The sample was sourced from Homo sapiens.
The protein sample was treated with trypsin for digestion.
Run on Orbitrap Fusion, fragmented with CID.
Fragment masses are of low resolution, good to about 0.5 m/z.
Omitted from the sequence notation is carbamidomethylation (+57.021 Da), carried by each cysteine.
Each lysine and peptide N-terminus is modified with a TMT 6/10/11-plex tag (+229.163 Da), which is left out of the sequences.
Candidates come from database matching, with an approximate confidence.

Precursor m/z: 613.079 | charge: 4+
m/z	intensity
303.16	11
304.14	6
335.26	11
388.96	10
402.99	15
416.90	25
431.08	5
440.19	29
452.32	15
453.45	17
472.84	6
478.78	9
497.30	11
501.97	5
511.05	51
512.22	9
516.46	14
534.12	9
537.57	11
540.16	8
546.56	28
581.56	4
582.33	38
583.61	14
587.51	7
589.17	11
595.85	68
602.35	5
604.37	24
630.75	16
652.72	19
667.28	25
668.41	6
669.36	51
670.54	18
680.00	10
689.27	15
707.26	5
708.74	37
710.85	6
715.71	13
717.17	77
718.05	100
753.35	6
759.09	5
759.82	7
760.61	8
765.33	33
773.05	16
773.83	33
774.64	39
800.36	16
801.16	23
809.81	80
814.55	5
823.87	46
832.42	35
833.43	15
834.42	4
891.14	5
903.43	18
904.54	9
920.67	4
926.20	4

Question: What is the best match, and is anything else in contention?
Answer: GPLLGHTDAVWGLAYSAAHQR
How sure: firm, 99%

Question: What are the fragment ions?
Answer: 809.81 (b14^2) | 717.17 (b12^2) | 595.85 (b10^2) | 669.36 (y6) | 511.05 (b8^2) | 823.87 (y15^2) | 582.33 (y5) | 832.42 (y7) | 773.83 (b13^2) | 440.19 (y3) | 546.56 (b9^2) | 416.90 (y7^2) | 667.28 (b5) | 903.43 (y8) | 670.54 (y6 isotope) | 453.45 (b7^2) | 773.05 (y14^2) | 452.32 (y8^2) | 833.43 (y7 isotope) | 402.99 (b6^2) | 537.57 (y10^2) | 303.16 (y2) | 335.26 (y6^2) | 497.30 (b3) | 680.00 (y12^2 or b11-H2O^2) | 904.54 (y8 isotope) | 668.41 (b5 isotope) | 891.14 (b15^2) | 920.67 (y17^2)

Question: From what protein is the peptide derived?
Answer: Striatin (STRN, O43815), residues 563 to 583.